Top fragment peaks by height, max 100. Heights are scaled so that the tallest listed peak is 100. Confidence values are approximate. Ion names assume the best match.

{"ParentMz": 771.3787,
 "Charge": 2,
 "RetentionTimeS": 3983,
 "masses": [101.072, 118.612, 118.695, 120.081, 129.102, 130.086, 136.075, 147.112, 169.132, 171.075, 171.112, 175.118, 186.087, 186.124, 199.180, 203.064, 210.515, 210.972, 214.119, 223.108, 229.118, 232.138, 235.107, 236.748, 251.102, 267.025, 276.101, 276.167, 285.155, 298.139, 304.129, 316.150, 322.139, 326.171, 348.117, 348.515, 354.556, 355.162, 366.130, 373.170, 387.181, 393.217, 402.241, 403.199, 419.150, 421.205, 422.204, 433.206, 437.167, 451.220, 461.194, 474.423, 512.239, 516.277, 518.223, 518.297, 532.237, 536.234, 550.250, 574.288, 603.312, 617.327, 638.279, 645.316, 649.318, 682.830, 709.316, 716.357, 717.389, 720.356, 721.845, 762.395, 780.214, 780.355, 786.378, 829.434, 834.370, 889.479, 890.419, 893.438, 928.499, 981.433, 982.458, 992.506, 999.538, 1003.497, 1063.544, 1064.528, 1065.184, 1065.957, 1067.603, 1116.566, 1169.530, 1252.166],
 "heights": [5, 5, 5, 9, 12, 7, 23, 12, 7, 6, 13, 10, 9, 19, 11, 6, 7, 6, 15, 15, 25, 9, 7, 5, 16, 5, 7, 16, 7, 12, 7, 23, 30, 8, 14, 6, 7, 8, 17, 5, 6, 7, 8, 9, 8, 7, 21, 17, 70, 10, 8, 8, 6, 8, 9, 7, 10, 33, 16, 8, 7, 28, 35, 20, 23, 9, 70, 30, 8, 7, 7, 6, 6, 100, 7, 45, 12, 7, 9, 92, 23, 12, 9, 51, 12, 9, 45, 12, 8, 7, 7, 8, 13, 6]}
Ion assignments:
mz,ion
147.112,y1 +K
422.204,y3 +M[+15.9949]Q
638.279,y5 +SE
709.316,y6 +A
780.355,y7 +A
893.438,y8 +L
992.506,y9 +V
1063.544,y10 +A
229.118,b2 +ID
316.150,b3 +S
550.250,b5 +YA
649.318,b6 +V
762.395,b7 +L
129.102,y1-H2O
130.086,y1-NH3
645.316,y6-CH4SO
716.357,y7-CH4SO
829.434,y8-CH4SO
298.139,b3-H2O
532.237,b5-H2O
304.129,int(SYA-H2O)
322.139,int(SYA)
348.117,int(DSY-H2O)
366.130,int(DSY)
421.205,int(SYAV)
437.167,int(DSYA)
101.072,immonium Q
136.075,immonium Y
Peptide candidates: {"IDSYAVLAASEM[+15.9949]QK": "firm, 99%"}
Modified residues: oxidation on M12; Chemical formula: C66H108N16O24S; Calculated monoisotopic mass: 1540.7443 Da; Matched intensity: 57%; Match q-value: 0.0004; Residues the ladder does not order: I1-D2, S10-E11, M12-Q13

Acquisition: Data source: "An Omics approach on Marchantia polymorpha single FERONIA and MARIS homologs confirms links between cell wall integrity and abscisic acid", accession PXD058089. The sample was taken from Marchantia polymorpha. The enzyme used for digestion was trypsin. The mass spectrometer used was Q Exactive Plus, with HCD as the fragmentation method.